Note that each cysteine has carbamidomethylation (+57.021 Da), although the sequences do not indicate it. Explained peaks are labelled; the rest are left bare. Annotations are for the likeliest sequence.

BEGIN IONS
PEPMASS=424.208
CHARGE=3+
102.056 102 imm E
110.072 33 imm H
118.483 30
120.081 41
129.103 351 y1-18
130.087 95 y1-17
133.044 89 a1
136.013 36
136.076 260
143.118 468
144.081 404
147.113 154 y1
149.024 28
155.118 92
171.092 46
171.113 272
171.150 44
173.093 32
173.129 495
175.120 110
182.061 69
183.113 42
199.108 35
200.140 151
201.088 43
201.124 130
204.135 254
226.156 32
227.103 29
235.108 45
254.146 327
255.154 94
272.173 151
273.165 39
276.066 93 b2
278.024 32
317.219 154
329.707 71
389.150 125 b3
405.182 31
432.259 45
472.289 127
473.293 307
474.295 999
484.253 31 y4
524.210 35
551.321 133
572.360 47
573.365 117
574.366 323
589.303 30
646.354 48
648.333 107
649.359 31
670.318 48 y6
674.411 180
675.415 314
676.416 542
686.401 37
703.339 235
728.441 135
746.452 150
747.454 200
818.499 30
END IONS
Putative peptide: CDLVLDAAHEK
How sure: 90%
Modified residues: only the fixed ones
Formula: C53H87N15O19S
Calculated monoisotopic mass: 1269.6023 Da
Explained intensity: 12%
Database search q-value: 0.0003
From protein: Ataxin-2 (Atxn2, O70305)
Observed mass: 1269.602 Da
Order not fixed by the main ion series: C1-D2, V4-L5, D6-A7, A8-E10

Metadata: organism=Mus musculus. Proteins were subjected to digestion with trypsin. Instrument used: Q Exactive HF. Fragments with a clear isotope pattern were recalculated as singly charged ions.